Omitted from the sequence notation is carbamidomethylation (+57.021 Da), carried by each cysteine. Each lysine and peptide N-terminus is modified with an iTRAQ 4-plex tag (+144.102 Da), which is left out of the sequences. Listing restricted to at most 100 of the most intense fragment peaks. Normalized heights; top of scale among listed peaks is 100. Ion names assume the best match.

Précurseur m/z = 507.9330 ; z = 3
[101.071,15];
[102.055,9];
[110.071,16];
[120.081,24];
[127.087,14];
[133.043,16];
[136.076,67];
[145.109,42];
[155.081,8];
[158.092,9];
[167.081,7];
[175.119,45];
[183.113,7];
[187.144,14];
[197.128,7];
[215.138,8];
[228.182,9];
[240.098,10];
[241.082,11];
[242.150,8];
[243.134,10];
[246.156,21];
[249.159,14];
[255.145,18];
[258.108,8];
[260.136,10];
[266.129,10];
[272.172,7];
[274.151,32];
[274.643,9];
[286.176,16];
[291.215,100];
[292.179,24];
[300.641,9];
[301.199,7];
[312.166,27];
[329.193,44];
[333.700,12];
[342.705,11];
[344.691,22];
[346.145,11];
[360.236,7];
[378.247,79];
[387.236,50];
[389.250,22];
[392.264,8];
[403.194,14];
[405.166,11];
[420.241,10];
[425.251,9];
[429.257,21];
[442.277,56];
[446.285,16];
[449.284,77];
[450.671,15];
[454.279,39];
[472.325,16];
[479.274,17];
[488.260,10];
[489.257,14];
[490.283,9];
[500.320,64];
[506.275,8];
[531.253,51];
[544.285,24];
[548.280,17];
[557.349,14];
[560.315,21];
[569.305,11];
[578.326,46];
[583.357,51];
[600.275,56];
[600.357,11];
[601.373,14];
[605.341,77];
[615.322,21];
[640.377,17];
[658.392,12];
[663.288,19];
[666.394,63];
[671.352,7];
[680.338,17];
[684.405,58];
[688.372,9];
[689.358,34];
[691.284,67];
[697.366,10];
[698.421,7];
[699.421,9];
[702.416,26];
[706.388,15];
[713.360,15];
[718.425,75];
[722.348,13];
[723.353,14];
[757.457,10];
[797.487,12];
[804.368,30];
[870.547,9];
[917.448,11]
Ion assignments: 605.34 y5, 718.43 y6, 691.28 b4, 136.08 Y immonium, 442.28 y4, 531.25 b3, 175.12 y1, 329.19 y3, 145.11 intact tag, 274.15 b1, 804.37 b5, 312.17 y3-NH3, 246.16 a1, 663.29 a4, 255.15 y2-NH3, 133.04 C(cam) immonium, 101.07 Q immonium, 403.19 b2, 917.45 b6, 102.06 E immonium, 158.09 y1-NH3, 425.25 y4-NH3, 272.17 y2
Peptide call: EEQCILYLGPR 99%
Mods: only the fixed ones; Formula: C64[13C]3H108N17[15N]O20S; Calculated monoisotopic mass: 1520.7779 Da; Error: -0.5 ppm; Protein: Peptidyl-prolyl cis-trans isomerase FKBP5 (Fkbp5, Q64378); Protein's organism: Mus musculus; Neutral mass: 1520.777 Da; Stretches of unproven order: none

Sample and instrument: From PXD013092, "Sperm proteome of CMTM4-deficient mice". Organism of origin: Mus musculus. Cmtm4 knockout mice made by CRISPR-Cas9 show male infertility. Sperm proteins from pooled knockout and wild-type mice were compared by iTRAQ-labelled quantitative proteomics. Digestion enzyme: trypsin. Tandem mass spectra were obtained on Q Exactive.